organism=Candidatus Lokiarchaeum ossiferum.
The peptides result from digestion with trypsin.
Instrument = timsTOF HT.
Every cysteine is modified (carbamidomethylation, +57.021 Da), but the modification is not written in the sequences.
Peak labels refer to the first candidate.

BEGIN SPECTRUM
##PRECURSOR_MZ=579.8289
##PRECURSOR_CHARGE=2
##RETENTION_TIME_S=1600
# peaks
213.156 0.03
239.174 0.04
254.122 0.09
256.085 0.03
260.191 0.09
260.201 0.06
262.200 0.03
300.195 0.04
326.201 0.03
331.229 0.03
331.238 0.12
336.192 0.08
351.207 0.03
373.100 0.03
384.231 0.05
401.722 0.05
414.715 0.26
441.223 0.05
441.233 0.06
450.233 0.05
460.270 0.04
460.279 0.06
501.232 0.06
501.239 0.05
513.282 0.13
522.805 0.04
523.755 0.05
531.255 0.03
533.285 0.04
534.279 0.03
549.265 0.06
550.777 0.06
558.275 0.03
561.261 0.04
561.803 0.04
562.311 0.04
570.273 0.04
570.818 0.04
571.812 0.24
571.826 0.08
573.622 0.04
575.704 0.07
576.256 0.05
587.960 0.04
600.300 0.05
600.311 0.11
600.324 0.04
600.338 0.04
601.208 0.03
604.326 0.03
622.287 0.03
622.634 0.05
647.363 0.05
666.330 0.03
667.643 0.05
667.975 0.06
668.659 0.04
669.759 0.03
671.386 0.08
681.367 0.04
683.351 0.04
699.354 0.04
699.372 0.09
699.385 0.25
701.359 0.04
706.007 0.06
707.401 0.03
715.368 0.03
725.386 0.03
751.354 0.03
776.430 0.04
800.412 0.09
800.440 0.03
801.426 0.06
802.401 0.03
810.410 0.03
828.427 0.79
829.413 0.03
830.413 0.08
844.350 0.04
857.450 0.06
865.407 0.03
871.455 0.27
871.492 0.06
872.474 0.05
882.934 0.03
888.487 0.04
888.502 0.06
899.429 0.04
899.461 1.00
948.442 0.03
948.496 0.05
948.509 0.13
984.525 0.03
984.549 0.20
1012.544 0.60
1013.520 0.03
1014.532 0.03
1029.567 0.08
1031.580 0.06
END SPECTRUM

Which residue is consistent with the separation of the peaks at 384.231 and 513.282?
Gap of 129.051 observed, consistent with residue mass 129.043 for glutamate (E).

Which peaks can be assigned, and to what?
260.201 (y2+); 331.238 (y3+); 460.279 (y4+); 888.502 (y8+); 522.805 (y9++); 384.231 (b3+); 513.282 (b4+); 600.311 (b5+); 699.372 (b6+); 828.427 (b7+); 414.715 (b7++); 899.461 (b8+); 450.233 (b8++); 1012.544 (b9+); 871.492 (y8-NH3+); 254.122 (b2-NH3+); 681.367 (b6-H2O+); 810.410 (b7-H2O+); 441.223 (b8-H2O++); 671.386 (a6+); 984.549 (a9+); 570.818 (precursor-H2O++)

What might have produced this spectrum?
NRIESVEALK - 99%

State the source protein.
L-lysine 2,3-aminomutase (NEF87_002590, A0ABY6HS13), residues 27 to 36.

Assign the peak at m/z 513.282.
m/z 513.282 is labelled b4+, which refers to the first 4 residues (NRIE), charge 1+.

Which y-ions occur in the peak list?
y2, y3, y4, y8 and y9.

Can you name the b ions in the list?
b3, b4, b5, b6, b7, b8 and b9.